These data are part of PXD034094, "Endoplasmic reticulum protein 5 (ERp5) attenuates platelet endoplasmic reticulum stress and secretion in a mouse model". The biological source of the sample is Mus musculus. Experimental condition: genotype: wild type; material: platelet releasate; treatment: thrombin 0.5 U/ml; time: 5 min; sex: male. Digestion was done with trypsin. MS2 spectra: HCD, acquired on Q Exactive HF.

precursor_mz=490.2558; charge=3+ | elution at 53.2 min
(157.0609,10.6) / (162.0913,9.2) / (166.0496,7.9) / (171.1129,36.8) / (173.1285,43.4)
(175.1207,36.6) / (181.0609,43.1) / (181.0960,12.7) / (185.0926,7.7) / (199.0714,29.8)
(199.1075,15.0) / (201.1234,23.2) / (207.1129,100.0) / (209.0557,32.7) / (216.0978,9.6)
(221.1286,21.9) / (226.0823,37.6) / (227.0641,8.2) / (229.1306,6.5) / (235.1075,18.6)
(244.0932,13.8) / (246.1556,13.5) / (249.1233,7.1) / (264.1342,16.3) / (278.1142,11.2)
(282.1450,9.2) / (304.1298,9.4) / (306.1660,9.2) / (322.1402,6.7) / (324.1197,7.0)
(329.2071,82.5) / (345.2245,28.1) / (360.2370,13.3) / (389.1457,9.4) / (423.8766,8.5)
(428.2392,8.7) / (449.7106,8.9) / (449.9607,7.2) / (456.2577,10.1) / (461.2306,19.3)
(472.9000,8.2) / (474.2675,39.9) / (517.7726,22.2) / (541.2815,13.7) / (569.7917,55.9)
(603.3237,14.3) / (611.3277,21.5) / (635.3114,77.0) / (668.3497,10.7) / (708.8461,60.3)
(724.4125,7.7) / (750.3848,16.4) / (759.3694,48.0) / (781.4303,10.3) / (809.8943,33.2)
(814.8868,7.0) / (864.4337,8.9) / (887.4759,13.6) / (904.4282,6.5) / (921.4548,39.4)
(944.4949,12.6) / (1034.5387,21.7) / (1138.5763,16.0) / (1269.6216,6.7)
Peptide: SFSILGNFQDGKR
How sure: confident, 99%
Modified residues: none | Error: -1.0 ppm | Intensity explained: 25% | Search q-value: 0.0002 | Observed mass: 1467.746 Da
Peak annotations: {"y1": 175.1207, "y3": 360.2370, "y5": 603.3237, "y6": 750.3848, "y7": 864.4337, "y8": 921.4548, "y8(2+)": 461.2306, "y9": 1034.5387, "y9(2+)": 517.7726, "b2": 235.1075, "b3": 322.1402, "y4-H2O(2+)": 229.1306, "y8-NH3": 904.4282, "b3-H2O": 304.1298, "a2": 207.1129}